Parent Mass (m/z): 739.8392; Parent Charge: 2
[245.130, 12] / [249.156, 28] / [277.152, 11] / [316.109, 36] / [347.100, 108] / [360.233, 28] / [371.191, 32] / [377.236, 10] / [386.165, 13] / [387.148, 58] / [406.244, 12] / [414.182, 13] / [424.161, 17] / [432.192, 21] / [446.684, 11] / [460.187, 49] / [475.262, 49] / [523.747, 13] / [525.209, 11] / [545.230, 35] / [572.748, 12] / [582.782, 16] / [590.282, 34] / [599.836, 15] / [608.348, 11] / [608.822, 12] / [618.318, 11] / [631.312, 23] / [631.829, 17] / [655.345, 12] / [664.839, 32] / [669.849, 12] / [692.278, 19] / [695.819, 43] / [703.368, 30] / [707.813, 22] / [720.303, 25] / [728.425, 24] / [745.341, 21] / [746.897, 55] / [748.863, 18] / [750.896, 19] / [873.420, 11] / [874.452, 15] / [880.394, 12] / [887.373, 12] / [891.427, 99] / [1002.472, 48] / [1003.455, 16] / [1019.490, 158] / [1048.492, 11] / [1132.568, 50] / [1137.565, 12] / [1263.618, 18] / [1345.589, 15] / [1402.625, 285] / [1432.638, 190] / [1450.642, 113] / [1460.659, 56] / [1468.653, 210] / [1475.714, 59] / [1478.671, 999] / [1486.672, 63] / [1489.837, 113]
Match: GC[Carbamidomethyl]EIQGMLDDKGR (0.99)
Elemental formula: C58H99N19O22S2 | Error: -1.0 ppm | Matched intensity: 47% | Backbone bonds with an ion: 8 of 12 | Protein: RNA helicase aquarius (Aqr, Q8CFQ3) | Protein positions: 594-606 | Organism: Mus musculus | Stretches of unproven order: G1-C2, G6-M7, K11-R13
Ion assignments:
- 347.100: b_3
- 360.233: y_3
- 432.192: a_4
- 460.187: b_4
- 475.262: y_4
- 590.282: y_5
- 631.312: y_11 2+
- 703.368: y_6
- 873.420: y_8-H2O
- 891.427: y_8
- 1002.472: y_9-NH3
- 1019.490: y_9
- 1132.568: y_10
- 1478.671: parent

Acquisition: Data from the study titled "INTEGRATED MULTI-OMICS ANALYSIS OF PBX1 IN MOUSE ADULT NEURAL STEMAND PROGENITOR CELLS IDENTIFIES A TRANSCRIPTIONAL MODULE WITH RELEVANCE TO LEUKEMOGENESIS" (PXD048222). organism=Mus musculus. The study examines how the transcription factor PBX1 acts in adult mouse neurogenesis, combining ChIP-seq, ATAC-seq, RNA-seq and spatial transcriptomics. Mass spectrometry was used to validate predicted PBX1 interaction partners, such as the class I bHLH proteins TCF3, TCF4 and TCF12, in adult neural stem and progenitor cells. Proteolytic enzyme: trypsin. For these measurements the instrument was timsTOF Pro 2. The software merged each recognised isotope cluster into one peak at charge 1.